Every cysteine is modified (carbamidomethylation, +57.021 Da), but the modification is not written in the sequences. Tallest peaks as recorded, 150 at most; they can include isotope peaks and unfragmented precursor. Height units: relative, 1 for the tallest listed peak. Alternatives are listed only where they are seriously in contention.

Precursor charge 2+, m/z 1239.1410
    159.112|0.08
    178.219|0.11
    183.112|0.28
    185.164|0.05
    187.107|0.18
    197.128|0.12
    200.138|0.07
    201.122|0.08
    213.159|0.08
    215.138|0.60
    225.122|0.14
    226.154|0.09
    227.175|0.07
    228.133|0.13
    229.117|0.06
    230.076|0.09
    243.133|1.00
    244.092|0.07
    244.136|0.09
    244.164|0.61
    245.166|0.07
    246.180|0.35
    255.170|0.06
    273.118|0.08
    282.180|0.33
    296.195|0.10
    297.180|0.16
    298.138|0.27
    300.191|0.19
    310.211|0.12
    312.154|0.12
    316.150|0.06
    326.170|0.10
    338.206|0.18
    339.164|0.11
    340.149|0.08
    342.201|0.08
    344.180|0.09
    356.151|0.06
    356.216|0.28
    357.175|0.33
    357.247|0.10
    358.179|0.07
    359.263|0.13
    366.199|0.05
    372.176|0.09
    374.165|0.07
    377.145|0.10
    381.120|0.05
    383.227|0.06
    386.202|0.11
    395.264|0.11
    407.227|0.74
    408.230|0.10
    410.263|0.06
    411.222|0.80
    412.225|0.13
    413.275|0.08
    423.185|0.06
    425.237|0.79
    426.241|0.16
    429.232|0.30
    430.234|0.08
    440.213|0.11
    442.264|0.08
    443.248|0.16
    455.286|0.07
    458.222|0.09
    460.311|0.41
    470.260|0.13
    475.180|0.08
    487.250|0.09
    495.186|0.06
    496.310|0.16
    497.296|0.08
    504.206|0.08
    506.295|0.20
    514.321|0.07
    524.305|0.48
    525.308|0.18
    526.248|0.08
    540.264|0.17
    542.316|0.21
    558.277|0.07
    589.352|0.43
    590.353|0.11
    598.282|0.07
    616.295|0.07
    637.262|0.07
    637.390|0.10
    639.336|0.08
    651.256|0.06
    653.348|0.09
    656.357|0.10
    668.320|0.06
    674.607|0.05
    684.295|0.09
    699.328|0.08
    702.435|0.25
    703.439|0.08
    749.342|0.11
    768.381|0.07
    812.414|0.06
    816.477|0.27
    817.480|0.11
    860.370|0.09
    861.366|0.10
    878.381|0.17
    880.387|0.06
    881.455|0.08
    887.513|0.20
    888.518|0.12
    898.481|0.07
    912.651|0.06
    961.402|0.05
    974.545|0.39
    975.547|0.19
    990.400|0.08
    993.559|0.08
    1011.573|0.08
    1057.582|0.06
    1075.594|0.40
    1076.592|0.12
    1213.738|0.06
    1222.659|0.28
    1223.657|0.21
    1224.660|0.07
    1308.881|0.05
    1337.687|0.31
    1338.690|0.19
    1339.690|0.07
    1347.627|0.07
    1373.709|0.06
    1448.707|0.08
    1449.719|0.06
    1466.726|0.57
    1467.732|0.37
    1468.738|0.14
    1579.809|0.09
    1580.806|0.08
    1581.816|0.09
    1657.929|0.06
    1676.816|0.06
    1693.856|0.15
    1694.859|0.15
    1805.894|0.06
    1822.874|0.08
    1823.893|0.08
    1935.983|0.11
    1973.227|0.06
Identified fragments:
b2+ 243.133
b4-H2O+ 425.237
a2+ 215.138
y13+ 1466.726
b5-H2O+ 524.305
y5+ 589.352
y4+ 460.311
y10+ 1075.594
y9+ 974.545
y13+ iso1 1467.732
y2+ 246.180
int LEN 357.175
int ISV-H2O 282.180
y12+ 1337.687
int SVLE 429.232
y11+ 1222.659
int IS-H2O 183.112
b3+ 356.216
y7+ 816.477
y6+ 702.435
b5+ 542.316
y11+ iso1 1223.657
y8+ 887.513
int ISV 300.191
y12+ iso1 1338.690
y9+ iso1 975.547
b5-H2O+ iso1 525.308
int SV 187.107
b3-H2O+ 338.206
b4+ 443.248
b4-H2O+ iso1 426.241
y15+ 1693.856
y15+ iso1 1694.859
b2-H2O+ 225.122
y13+ iso2 1468.738
y3+ 359.263
int NI 228.133
int LENI 470.260
y8+ iso1 888.518
y10+ iso1 1076.592
y7+ iso1 817.480
y5+ iso1 590.353
int SANI 386.202
int LEN-H2O 339.164
y17+ 1935.983
int IET-H2O 326.170
b6-H2O+ 637.390
int IET 344.180
int NIET 458.222
y14+ 1579.809
y14+ iso2 1581.816
b2+ iso1 244.136
y13-H2O+ 1448.707
int SAN 273.118
y6+ iso1 703.439
int VLE 342.201
int VL 213.159
b8-NH3+ 881.455
int IS 201.122
int SV-CO 159.112
b9+ 1011.573
int SVLE iso1 430.234
y14+ iso1 1580.806
int LISV 413.275
b9-H2O+ 993.559
int NI-CO 200.138
a5+ 514.321
int LI 227.175
int EN 244.092
y12+ iso2 1339.690
int TSAN 374.165
b8+ 898.481
int LEN iso1 358.179
y11+ iso2 1224.660
y15-NH3+ 1676.816
y10-H2O+ 1057.582
y13-H2O+ iso1 1449.719
int VL-CO 185.164
Rank 1: ELISVLENIEDFTSANIETIVK (prob. 0.99)
Mods: none | Formula: C110H181N25O39 | Precursor mass error: -11.1 ppm | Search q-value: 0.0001 | Precursor neutral mass: 2476.267 Da | Order taken from the database: E1-L2, L6-E7, V21-K22

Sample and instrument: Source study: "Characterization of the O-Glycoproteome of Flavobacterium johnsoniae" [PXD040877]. The sample was taken from Flavobacterium johnsoniae UW101. Conditions of this sample: strain: UW101; material: soluble fraction; extract: SDS-PAGE gel bands, trypsin digest. Digested with trypsin. Tandem mass spectra were obtained on Orbitrap Fusion Lumos.